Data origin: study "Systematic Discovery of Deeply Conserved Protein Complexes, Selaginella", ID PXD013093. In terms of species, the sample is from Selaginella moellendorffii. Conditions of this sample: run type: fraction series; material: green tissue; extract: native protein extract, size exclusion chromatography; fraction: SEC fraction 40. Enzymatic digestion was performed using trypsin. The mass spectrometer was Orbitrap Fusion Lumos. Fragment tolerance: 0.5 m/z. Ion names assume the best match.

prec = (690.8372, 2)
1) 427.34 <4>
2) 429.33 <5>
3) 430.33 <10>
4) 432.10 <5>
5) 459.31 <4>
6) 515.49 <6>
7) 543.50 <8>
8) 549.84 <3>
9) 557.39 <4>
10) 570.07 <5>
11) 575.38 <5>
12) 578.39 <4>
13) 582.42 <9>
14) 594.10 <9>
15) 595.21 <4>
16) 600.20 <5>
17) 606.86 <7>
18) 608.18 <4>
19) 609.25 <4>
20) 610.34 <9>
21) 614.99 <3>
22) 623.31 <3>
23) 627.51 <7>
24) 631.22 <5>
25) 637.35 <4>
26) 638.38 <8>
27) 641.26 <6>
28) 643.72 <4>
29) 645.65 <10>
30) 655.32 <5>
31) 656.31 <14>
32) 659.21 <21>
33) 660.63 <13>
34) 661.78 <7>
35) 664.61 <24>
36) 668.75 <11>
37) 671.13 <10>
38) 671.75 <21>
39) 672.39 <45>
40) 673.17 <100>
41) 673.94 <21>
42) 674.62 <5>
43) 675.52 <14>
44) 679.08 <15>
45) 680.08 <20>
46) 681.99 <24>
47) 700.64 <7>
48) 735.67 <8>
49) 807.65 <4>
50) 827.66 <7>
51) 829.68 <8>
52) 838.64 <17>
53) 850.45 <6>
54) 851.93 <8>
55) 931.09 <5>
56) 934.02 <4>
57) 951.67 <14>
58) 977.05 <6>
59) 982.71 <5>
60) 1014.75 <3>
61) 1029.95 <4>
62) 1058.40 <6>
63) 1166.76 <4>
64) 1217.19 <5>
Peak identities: 459.31 is y4, 675.52 is y6, 838.64 is y7, 951.67 is y8, 430.33 is b4, 543.50 is b5, 807.65 is b7, 557.39 is y5-NH3, 515.49 is a5, 681.99 is prec-H2O²⁺
Top candidate: SDQVLYTDPNTK
Confidence in the match: 90%
Modifications: none | Elemental formula: C59H93N15O23 | Calculated monoisotopic mass: 1379.6569 Da | Share of listed intensity explained: 16% | Backbone bonds with an ion: 5 of 11 | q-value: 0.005 | Neutral mass: 1379.660 Da | Order taken from the database: S1-V4, P9-K12